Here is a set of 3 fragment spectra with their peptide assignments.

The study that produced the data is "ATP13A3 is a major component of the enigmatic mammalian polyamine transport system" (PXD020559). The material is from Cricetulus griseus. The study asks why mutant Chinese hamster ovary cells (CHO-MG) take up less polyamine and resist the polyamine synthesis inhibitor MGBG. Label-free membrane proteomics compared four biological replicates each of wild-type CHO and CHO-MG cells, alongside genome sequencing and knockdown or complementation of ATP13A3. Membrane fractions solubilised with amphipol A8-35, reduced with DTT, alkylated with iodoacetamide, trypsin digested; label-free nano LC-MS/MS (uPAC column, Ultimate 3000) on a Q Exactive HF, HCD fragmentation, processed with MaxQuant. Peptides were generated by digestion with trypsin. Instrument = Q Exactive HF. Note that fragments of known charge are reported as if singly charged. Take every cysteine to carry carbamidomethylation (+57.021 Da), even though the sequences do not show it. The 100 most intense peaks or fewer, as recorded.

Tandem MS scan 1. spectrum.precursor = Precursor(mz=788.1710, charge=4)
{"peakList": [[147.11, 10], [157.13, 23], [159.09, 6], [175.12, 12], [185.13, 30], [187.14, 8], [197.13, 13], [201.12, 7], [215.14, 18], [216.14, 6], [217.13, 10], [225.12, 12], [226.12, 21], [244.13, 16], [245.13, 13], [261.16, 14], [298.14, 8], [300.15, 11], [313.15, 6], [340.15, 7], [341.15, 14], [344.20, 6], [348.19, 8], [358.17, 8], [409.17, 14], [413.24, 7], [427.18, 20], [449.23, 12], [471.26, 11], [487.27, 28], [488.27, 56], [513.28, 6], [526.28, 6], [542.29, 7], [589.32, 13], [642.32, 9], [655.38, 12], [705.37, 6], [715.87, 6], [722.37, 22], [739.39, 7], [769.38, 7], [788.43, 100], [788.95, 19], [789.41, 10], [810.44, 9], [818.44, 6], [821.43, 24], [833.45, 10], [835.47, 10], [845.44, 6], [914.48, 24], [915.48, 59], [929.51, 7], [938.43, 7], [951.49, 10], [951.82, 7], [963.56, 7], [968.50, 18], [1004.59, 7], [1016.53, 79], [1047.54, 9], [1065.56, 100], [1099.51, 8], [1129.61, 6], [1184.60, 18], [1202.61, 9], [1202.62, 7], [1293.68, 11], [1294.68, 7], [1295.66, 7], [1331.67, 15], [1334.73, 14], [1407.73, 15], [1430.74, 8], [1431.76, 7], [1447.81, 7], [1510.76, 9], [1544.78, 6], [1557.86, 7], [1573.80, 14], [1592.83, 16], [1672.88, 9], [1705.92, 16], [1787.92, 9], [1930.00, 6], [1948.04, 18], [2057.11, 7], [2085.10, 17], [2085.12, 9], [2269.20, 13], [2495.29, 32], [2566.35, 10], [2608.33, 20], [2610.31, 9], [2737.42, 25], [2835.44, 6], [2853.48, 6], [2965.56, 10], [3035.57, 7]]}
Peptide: IALDKNPETRPSAAQLLEHPFVSSVTSNK (prob. 99%)
Modified residues: none
Bond coverage: 18 of 28
Neutral mass: 3148.655 Da
Fragment matches: 147.11 y1 | 261.16 y2 | 348.19 y3 | 449.23 y4 | 225.12 y4^2+ | 722.37 y7 | 821.43 y8 | 968.50 y9 | 1065.56 y10 | 1202.62 y11 | 1331.67 y12 | 914.48 y17^2+ | 2269.20 y21 | 2495.29 y23 | 2737.42 y25 | 951.49 y26^3+ | 2965.56 y27 | 185.13 b2 | 413.24 b4 | 655.38 b6 | 1592.83 b15 | 1705.92 b16 | 1948.04 b18 | 2085.10 b19 | 244.13 y2-17 | 1047.54 y10-18 | 1184.60 y11-18 | 2835.44 y26-17 | 157.13 a2 | 2057.11 a19 | 300.15 int(ALD) | 344.20 int(PFV) | 471.26 int(LDKN) | 951.82 y26^3+ 13C

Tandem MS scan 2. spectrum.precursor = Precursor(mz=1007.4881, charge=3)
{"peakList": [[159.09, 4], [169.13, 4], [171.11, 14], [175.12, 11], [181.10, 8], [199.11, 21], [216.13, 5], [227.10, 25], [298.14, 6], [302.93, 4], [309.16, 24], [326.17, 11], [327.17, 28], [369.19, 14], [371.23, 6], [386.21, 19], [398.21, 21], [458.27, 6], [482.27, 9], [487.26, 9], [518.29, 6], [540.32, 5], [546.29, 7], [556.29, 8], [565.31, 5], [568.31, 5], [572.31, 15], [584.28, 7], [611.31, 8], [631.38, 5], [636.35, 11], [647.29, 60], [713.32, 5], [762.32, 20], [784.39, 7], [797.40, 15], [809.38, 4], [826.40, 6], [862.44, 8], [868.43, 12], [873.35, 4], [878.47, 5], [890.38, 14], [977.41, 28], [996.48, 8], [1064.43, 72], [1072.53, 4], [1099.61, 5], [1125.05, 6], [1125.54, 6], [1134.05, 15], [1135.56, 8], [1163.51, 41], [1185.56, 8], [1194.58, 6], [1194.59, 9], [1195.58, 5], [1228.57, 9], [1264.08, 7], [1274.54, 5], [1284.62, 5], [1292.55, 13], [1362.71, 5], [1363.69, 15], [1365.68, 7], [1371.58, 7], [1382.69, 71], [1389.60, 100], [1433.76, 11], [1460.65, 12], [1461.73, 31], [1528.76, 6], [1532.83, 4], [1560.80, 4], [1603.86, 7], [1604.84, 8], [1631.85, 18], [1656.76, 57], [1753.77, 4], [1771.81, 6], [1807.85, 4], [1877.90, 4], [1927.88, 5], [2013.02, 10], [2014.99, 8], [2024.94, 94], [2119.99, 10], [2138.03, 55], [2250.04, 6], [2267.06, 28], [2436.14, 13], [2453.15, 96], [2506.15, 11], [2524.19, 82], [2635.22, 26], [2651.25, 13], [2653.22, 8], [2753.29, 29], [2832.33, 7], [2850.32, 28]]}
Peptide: GLPTQAWELPRDPVAPEVSSQDCTPNR (prob. 99%)
Modified residues: only the fixed ones
Bond coverage: 21 of 26
Neutral mass: 3019.442 Da
Fragment matches: 175.12 y1 | 386.21 y3 | 487.26 y4 | 647.29 y5 | 762.32 y6 | 890.38 y7 | 977.41 y8 | 1064.43 y9 | 1163.51 y10 | 1292.55 y11 | 1389.60 y12 | 1460.65 y13 | 1656.76 y15 | 1927.88 y17 | 2024.94 y18 | 2138.03 y19 | 2267.06 y20 | 1134.05 y20^2+ | 2453.15 y21 | 2524.19 y22 | 2753.29 y24 | 171.11 b2 | 568.31 b6 | 1560.80 b14 | 1631.85 b15 | 369.19 y3-17 | 873.35 y7-17 | 1274.54 y11-18 | 1371.58 y12-18 | 1753.77 y16-18 | 2250.04 y20-17 | 2436.14 y21-17 | 2506.15 y22-18 | 2832.33 y25-18 | 540.32 a6 | 1603.86 a15 | 181.10 int(PT-18) | 199.11 int(PT) | 227.10 int(PE) | 298.14 int(APE) | 309.16 int(PTQ-18) | 326.17 int(PEV) | 327.17 int(PTQ) | 398.21 int(PTQA) | 482.27 int(LPRD) | 565.31 int(PRDPV) | 584.28 int(PTQAW) | 636.35 int(PRDPVA) | 713.32 int(PTQAWE) | 159.09 imm W

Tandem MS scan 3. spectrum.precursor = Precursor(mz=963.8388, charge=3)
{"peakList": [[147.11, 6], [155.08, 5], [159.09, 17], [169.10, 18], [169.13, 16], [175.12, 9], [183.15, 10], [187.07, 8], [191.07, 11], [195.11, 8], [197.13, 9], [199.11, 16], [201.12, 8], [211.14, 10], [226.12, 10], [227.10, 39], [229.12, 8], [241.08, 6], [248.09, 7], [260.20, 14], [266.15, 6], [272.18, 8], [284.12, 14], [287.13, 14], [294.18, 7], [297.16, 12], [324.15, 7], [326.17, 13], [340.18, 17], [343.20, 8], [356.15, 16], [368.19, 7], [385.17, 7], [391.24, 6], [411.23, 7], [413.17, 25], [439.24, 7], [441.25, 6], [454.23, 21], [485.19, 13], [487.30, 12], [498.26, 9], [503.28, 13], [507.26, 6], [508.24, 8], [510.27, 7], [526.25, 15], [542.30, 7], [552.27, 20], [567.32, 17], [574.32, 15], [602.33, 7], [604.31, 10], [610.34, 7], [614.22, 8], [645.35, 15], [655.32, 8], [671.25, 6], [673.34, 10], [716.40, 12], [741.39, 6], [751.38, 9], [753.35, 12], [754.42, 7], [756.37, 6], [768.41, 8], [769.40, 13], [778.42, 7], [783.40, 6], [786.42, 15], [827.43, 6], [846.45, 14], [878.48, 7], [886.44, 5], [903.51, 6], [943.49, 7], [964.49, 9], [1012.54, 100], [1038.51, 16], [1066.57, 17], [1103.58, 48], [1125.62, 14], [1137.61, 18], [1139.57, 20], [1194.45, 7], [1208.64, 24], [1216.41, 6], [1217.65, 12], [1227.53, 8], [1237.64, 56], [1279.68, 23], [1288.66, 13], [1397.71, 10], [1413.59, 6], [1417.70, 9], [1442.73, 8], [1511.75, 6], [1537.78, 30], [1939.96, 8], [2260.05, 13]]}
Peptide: TGQVGVMLPEVQLPEGELPAQAAAGADLK (prob. 90%)
Modified residues: none
Bond coverage: 13 of 28
Neutral mass: 2888.495 Da
Fragment matches: 147.11 y1 | 260.20 y2 | 503.28 y5 | 574.32 y6 | 645.35 y7 | 716.40 y8 | 1012.54 y11 | 1125.62 y12 | 1537.78 y16 | 769.40 y16^2+ | 287.13 b3 | 542.30 b6 | 673.34 b7 | 786.42 b8 | 827.43 y9-17 | 498.26 y11-17^2+ | 1237.64 y13-17 | 368.19 b4-18 | 655.32 b7-18 | 768.41 b8-18 | 284.12 int(PEG) | 297.16 int(PAQ) | 326.17 int(PEV) | 340.18 int(LPE) | 413.17 int(PEGE) | 441.25 int(VMLP) | 510.27 int(PAQAAA) | 526.25 int(PEGEL) | 567.32 int(PEVQL)